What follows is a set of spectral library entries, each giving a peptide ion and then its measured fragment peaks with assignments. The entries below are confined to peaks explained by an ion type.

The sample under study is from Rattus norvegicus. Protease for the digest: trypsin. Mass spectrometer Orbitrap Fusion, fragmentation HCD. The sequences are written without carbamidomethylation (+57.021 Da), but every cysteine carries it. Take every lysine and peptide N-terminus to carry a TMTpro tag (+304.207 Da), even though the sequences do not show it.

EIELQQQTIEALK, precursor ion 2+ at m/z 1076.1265
(305.214,36%) <whole tag>; (406.262,15%) <a1>; (434.257,82%) <b1>; (451.320,100%) <y1>; (547.341,27%) <b2>; (564.404,32%) <y2>;
(635.440,24%) <y3>; (676.383,64%) <b3>; (764.484,30%) <y4>; (789.466,38%) <b4>; (917.525,28%) <b5>; (978.614,16%) <y6>;
(1173.640,13%) <b7>
Probability: 99%

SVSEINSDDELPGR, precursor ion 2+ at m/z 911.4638
(155.081,24%) <internal PG>; (175.119,40%) <y1>; (305.214,64%) <whole tag>; (312.166,81%) <y3-NH3>; (329.193,62%) <y3>; (392.246,45%) <b1>;
(442.277,49%) <y4>; (491.315,16%) <b2>; (571.320,100%) <y5>; (686.346,82%) <y6>; (707.389,62%) <b4>; (820.474,32%) <b5>;
(902.954,27%) <parent-NH3^2>; (1251.605,21%) <b9>; (1331.605,25%) <y12>
Probability: 99%

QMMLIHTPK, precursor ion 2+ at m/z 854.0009
(305.215,38%) <whole tag>; (433.273,34%) <b1>; (451.320,72%) <y1>; (548.373,100%) <y2>; (564.313,17%) <b2>; (649.421,25%) <y3>;
(695.353,40%) <b3>; (786.478,11%) <y4>; (808.438,45%) <b4>; (921.521,26%) <b5>; (922.523,30%) <b5 M+1>
Probability: 99%